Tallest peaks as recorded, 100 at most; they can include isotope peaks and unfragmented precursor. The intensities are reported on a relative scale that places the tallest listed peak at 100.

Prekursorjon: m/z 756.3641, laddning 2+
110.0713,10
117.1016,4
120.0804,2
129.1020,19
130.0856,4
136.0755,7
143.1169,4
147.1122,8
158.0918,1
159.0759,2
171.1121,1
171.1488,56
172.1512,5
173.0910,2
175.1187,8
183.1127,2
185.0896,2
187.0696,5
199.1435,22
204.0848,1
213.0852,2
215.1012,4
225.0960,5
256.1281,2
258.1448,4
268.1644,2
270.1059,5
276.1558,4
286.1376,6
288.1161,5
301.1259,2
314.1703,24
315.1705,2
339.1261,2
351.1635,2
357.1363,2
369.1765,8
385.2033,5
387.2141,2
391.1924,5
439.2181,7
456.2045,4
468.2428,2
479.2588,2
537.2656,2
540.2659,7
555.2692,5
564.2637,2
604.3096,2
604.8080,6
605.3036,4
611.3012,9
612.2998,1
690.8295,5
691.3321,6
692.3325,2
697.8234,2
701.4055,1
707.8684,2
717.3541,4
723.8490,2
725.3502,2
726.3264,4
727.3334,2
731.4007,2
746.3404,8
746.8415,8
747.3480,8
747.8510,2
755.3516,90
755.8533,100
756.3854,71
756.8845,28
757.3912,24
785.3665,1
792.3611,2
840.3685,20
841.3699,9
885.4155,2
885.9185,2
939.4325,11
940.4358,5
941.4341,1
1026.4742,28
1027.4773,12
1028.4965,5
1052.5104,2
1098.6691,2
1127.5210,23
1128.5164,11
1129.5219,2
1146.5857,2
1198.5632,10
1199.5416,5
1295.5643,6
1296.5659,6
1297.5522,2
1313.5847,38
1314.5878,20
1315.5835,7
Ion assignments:
- 171.1488: a2
- 1313.5847: y12
- 1026.4742: y9
- 314.1703: b3
- 1127.5210: y10
- 199.1435: b2
- 1314.5878: y12 isotope
- 840.3685: y7
- 129.1020: y1-H2O
- 1027.4773: y9 isotope
- 939.4325: y8
- 1128.5164: y10 isotope
- 1198.5632: y11
- 841.3699: y7 isotope
- 611.3012: y5
- 147.1122: y1
- 136.0755: imm. Y
- 439.2181: y3
- 540.2659: y4
- 1315.5835: y12 2nd isotope
- 1296.5659: y12-NH3
- 1295.5643: y12-H2O
- 286.1376: internal VDA
- 172.1512: a2 isotope
- 187.0696: internal DA
- 940.4358: y8 isotope
- 288.1161: internal DAT
- 270.1059: internal DAT-H2O
- 555.2692: b6-H2O
- 385.2033: b4
- 130.0856: y1-NH3
- 276.1558: y2
- 726.3264: y6
- 215.1012: internal VD
- 258.1448: y2-H2O
- 315.1705: b3 isotope
- 468.2428: b5-H2O
- 727.3334: y6 isotope
- 1129.5219: y10 2nd isotope
- 159.0759: internal DA-CO
- 173.0910: internal AT
- 564.2637: y10++
- 697.8234: y13-H2O++
- 612.2998: y5 isotope
- 941.4341: y8 2nd isotope
Rank 1: VVDATSVNDATYEK (very strong, 99%)
Mods: none; Chemical formula: C64H102N16O26; Theoretical neutral mass: 1510.7151 Da; Mass error: -1.0 ppm; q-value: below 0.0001; Protein: Putative hydroxypyruvate isomerase (100117959, A0A7M7G975); Species: Nasonia vitripennis

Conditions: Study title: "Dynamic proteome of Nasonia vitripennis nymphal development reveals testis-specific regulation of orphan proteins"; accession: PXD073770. Sample: Nasonia vitripennis. Digestion of the proteins employed trypsin. The data come from Q Exactive HF.